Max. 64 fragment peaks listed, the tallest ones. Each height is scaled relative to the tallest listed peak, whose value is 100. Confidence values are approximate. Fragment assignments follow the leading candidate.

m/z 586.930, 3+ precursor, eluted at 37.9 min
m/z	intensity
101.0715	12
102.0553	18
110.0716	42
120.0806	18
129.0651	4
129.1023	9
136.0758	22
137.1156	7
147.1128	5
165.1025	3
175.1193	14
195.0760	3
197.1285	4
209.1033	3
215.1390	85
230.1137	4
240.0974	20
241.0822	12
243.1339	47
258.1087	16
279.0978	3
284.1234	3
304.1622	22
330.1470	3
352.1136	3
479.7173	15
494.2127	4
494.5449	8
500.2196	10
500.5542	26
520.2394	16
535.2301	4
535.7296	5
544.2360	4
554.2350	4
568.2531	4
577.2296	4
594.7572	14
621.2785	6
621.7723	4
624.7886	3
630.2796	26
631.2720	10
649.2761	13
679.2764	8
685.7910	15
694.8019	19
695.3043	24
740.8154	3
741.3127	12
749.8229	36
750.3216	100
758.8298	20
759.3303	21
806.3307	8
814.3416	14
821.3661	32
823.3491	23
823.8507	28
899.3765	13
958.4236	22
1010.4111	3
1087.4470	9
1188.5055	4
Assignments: 175.1193 y1 +R; 304.1622 y2 +E; 520.2394 y4 +SE; 649.2761 y5 +E; 750.3216 y6 +T; 821.3661 y7 +A; 958.4236 y8 +H; 479.7173 y8++; 544.2360 y9++ +E; 1188.5055 y10 +T; 594.7572 y10++; 630.2796 y11++ +A; 694.8019 y12++ +E; 758.8298 y13++ +Q; 823.3491 y14++ +Q(deam); 243.1339 b2 +LQ(deam); 631.2720 y5-H2O; 535.2301 y9-H2O++; 535.7296 y9-NH3++; 621.2785 y11-H2O++; 621.7723 y11-NH3++; 685.7910 y12-H2O++; 749.8229 y13-H2O++; 814.3416 y14-H2O++; 215.1390 a2; 209.1033 HA internal; 230.1137 Q(deam)Q-CO internal; 258.1087 Q(deam)Q internal; 101.0715 immonium Q; 102.0553 immonium E; 110.0716 immonium H; 695.3043 y12++ 13C; 759.3303 y13++ 13C; 823.8507 y14++ 13C
Rank 1: LQ(deam)QEATEHATESEER (99%)
Molecular formula: C70H111N21O32
Calculated mass: 1757.7704 Da
Share of listed intensity explained: 75%
Backbone bonds with an ion: 13 of 14
Residues the ladder does not order: S12-E13

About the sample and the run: Organism(s): Homo sapiens. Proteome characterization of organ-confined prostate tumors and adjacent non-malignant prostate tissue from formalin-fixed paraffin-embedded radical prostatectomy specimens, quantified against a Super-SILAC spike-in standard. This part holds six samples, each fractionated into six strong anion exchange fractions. Experimental condition: material: prostate tissue, FFPE radical prostatectomy; method: Super-SILAC spike-in standard, Q Exactive; extract: whole cell protein extract, FASP digest, SAX fractionation. The proteins underwent trypsin digestion. For these spectra the fragmentation method was HCD.